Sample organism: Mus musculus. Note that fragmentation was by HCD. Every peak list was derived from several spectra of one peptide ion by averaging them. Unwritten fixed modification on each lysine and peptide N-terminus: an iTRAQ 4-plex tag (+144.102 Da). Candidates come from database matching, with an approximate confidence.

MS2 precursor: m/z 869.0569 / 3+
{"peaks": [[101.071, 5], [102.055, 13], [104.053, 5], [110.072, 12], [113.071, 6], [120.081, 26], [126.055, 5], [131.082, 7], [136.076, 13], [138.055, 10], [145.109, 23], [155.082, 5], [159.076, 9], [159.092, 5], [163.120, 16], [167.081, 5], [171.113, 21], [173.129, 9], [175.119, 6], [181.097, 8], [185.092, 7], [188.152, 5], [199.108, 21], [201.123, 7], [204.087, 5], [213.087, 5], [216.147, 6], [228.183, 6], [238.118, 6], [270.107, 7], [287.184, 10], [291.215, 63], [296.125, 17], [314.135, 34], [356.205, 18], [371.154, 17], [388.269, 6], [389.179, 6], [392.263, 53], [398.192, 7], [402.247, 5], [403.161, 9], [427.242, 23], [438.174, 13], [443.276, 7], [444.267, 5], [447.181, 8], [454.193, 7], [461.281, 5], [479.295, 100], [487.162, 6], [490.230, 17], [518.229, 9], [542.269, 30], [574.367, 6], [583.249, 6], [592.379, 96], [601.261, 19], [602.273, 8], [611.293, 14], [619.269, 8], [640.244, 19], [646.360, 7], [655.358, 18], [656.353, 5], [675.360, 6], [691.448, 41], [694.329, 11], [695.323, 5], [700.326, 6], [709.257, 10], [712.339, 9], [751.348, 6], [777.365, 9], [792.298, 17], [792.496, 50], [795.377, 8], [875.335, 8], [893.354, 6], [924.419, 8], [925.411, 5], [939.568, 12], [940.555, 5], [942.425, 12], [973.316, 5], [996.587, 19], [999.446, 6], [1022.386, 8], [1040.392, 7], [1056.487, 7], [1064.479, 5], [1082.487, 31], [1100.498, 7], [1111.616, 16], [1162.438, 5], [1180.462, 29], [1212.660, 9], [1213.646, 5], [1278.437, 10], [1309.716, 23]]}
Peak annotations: 102.055 is E immonium; 120.081 is F immonium; 131.082 is int. GT-CO; 145.109 is cleaved tag; 159.076 is int. GT; 171.113 is int. TP-CO; 173.129 is int. TV-CO; 181.097 is int. TP-H2O; 188.152 is a1; 199.108 is int. TP; 201.123 is int. TV; 216.147 is b1; 287.184 is b2; 291.215 is y1; 296.125 is int. PTD-H2O; 314.135 is int. PTD; 356.205 is b3-H3PO4; 371.154 is int. PTDG; 392.263 is y2; 427.242 is b4-H3PO4; 461.281 is y3-H2O; 479.295 is y3; 518.229 is int. PTDGF; 542.269 is b5-H3PO4; 574.367 is y4-H2O; 592.379 is y4; 619.269 is int. PTDGFT; 640.244 is b5; 646.360 is y11-H2O 2+; 655.358 is y11 2+; 691.448 is y5; 792.496 is y6; 939.568 is y7; 996.587 is y8; 1111.616 is y9; 1212.660 is y10; 1213.646 is y10 13C; 1278.437 is b11-H2O; 1309.716 is y11
Candidate sequences:
  AAS[+79.9663]ADS[+79.9663]TTEGTPTDGFTVLSTK (moderate)
  AAS[+79.9663]ADST[+79.9663]TEGTPTDGFTVLSTK (very weak)
  AAS[+79.9663]ADSTT[+79.9663]EGTPTDGFTVLSTK (very weak)
Too few site-determining ions to place the modification firmly.
Taxon: Mus musculus